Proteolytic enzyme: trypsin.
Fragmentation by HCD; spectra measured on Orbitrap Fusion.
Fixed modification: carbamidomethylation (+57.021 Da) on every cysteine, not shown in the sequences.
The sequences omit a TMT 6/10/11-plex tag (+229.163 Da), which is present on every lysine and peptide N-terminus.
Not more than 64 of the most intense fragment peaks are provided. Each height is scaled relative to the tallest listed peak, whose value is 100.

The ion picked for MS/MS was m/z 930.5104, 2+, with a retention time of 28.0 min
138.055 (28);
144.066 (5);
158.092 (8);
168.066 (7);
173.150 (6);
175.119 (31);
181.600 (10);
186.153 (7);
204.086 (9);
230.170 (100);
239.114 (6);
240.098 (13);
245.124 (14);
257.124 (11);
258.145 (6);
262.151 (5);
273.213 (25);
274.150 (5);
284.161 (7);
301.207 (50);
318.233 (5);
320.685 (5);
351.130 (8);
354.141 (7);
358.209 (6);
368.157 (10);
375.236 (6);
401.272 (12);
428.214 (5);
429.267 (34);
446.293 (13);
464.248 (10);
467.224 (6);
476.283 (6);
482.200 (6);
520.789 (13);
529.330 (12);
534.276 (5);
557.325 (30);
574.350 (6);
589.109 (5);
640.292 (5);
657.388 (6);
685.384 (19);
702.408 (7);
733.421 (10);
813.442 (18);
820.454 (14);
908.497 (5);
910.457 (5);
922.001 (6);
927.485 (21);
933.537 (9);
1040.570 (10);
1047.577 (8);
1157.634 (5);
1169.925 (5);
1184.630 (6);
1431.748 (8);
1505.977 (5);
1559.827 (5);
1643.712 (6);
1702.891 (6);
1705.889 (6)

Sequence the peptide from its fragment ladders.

Since the precursor at m/z 930.5104 has charge 2+, its neutral mass is 1859.006 Da.

y fragments, read from the C-terminus, starting with one water and one proton (19.018):
y1 175.119: +156.101 = R
y2 262.151: +87.032 = S
y3 375.236: +113.085 = L/I
y4 476.283: +101.047 = T
y? 733.421: +257.138 = possibly R + T (order not shown)
y? 820.454: +87.033 = S
y? 933.537: +113.083 = L/I
y? 1047.577: +114.040 = N
y? 1431.748: +384.171 = a gap, not read here
y? 1559.827: +128.079 = Q
Remainder from the last y ion to MH+: 300.19 = A with the terminal +229.16

Here is the b series, read from the N-terminus and starting from a proton (1.007):
b1 301.207: +300.200 = A with the terminal +229.16
b2 429.267: +128.060 = Q
b3 557.325: +128.058 = Q
b4 685.384: +128.059 = Q
b5 813.442: +128.058 = Q
b6 927.485: +114.043 = N
b7 1040.570: +113.085 = L/I
b9 1184.630: +144.060 = possibly G + S (order not shown)

b 1184.630 plus y 733.421 differs from the neutral mass plus two protons by 57.03 = G
b 1184.630 plus y 476.283 differs from the neutral mass plus two protons by 200.11 = possibly L/I + S, or T + V (order not shown)

Result: AQQQQNLSG(200.11 Da)TLSR, incomplete where a mass is shown. L stands for leucine or isoleucine, which have the same mass.

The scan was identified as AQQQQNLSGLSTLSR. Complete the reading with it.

The gap of 200.11 is LS, calculated 200.116.
Calculated mass 1859.006 Da; observed 1859.006 Da.

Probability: 0.99
Matched peaks: 158.092 y1-NH3; 175.119 y1; 230.170 intact tag; 245.124 y2-NH3; 257.124 int(QQ); 258.145 int(LSG); 262.151 y2; 273.213 a1; 301.207 b1; 358.209 y3-NH3; 375.236 y3; 401.272 a2; 429.267 b2; 476.283 y4; 529.330 a3; 557.325 b3; 657.388 a4; 685.384 b4; 733.421 y7; 813.442 b5; 820.454 y8; 910.457 b6-NH3; 922.001 precursor-NH3++; 927.485 b6; 933.537 y9; 1040.570 b7; 1047.577 y10; 1157.634 y11-H2O; 1184.630 b9; 1431.748 y13; 1559.827 y14